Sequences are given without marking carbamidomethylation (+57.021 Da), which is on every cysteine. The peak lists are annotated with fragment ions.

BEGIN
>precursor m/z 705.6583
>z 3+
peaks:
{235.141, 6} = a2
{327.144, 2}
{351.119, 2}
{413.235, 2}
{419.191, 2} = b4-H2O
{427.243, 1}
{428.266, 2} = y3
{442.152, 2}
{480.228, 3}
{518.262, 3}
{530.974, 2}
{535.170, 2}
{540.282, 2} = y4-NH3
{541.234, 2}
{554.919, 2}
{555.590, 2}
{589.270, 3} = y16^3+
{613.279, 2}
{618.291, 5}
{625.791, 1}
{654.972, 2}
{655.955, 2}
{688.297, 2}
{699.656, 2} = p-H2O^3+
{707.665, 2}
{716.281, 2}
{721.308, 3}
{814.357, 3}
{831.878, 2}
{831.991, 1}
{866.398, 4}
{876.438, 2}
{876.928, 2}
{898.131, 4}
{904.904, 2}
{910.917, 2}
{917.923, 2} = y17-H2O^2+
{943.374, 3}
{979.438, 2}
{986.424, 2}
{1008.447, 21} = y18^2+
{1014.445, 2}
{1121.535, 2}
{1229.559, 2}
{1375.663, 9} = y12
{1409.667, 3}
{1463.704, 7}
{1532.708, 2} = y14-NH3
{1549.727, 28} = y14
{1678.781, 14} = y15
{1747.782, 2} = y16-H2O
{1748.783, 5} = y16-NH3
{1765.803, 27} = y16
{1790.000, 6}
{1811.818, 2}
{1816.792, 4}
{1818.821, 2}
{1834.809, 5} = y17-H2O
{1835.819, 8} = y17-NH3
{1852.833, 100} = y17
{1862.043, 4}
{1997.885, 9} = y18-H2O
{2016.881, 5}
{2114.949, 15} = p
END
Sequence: VYSSESSTHSGTSFTERPR
Certainty: 90%
Formula: C88H135N27O34
Cleavages seen: 7 of 18
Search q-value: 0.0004
Protein match: RIKEN cDNA 2810408A11 gene (2810408A11Rik, Q6NSU2)
Location: 113-131
Measured neutral mass: 2113.953 Da
Residues the ladder does not order: T8-E16, R17-R19

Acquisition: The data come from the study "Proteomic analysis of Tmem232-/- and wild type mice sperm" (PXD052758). Sample organism: Mus musculus. Recorded for this sample: material: sperm from caudal epididymis; time: 8 weeks old; multiplexed genotypes: Tmem232 knockout and wild type. The digestion used trypsin. Spectra were acquired on timsTOF Pro. Processing: isotope clusters collapsed and converted to charge 1; other peaks left as measured.